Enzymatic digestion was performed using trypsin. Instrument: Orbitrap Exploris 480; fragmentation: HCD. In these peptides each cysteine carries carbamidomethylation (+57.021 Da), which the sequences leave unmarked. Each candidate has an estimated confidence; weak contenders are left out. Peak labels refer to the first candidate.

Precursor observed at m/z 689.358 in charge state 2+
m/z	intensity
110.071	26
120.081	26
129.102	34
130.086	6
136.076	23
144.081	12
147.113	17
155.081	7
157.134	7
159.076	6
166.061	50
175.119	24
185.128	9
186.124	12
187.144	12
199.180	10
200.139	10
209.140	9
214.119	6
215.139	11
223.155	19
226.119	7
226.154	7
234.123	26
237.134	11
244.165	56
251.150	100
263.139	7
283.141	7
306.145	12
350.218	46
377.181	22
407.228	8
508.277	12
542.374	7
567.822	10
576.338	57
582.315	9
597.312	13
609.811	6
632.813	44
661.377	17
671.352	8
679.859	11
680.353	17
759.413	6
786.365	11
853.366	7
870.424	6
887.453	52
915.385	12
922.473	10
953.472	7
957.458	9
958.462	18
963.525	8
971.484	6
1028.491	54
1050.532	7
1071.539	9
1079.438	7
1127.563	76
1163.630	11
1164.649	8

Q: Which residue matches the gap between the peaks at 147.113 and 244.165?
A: Gap: 97.052 | Match: proline (P) | Residue mass: 97.053

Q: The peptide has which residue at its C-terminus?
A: K = lysine.

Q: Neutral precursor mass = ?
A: 1376.701 Da, the result of (m/z minus 1.00728) times 2.

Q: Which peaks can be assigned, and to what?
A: 110.071 -> imm. H; 129.102 -> y1-H2O; 130.086 -> y1-NH3; 136.076 -> imm. Y; 147.113 -> y1; 209.140 -> int(HV-CO); 223.155 -> a2; 226.154 -> y2-H2O; 237.134 -> int(HV); 244.165 -> y2; 251.150 -> b2; 350.218 -> b3; 407.228 -> y3; 508.277 -> y4; 632.813 -> y10^2+; 680.353 -> precursor-H2O^2+; 786.365 -> y6; 953.472 -> b8-H2O; 971.484 -> b8; 1028.491 -> y8; 1127.563 -> y9

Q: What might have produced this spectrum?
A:
  IHVLEYDTYPK (prob. 99%)

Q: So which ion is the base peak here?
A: The ion b2 gives the peak at m/z 251.150; it corresponds to the first 2 residues (IH), charge 1+.

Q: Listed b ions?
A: b2, b3 and b8.

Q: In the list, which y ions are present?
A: y1, y2, y3, y4, y6, y8, y9 and y10.